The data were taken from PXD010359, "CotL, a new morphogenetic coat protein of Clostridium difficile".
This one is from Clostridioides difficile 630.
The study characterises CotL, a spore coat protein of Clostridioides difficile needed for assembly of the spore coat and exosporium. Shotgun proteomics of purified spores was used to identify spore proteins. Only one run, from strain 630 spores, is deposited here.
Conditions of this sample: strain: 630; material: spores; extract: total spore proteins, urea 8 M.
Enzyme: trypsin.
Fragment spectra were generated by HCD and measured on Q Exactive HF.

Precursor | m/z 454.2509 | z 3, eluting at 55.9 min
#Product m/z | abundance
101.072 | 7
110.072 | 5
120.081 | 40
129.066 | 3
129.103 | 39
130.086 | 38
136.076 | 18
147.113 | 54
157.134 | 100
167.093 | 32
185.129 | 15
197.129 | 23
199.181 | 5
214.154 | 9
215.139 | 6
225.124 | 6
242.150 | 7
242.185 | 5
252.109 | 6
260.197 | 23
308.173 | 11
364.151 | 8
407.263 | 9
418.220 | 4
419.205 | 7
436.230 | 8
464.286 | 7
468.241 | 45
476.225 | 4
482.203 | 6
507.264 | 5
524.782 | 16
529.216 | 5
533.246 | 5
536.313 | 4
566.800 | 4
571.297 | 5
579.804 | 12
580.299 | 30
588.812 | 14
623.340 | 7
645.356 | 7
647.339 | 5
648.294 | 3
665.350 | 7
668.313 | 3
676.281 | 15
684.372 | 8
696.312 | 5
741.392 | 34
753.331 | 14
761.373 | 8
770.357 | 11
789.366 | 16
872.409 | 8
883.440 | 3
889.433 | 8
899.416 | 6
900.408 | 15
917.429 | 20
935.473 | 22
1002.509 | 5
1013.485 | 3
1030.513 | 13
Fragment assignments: 147.11 [y1 +K], 260.20 [y2 +I], 407.26 [y3 +F], 464.29 [y4 +G], 684.37 [y6 +GY], 741.39 [y7 +G], 935.47 [y8 +H[+57.0215]], 468.24 [y8++], 524.78 [y9++ +L], 588.81 [y10++ +Q], 645.36 [y11++ +L], 185.13 [b2 +AL], 129.10 [y1-H2O], 130.09 [y1-NH3], 242.19 [y2-H2O], 580.30 [y10-NH3++], 157.13 [a2], 214.15 [internal-LQ-CO], 242.15 [internal-LQ], 252.11 [internal-H[+57.0215]G], 308.17 [internal-LH[+57.0215]], 436.23 [internal-QLH[+57.0215]], 101.07 [Imm-Q], 110.07 [Imm-H], 120.08 [Imm-F], 136.08 [Imm-Y]
Assignment: ALQLH[+57.0215]GGYGFIK (75%)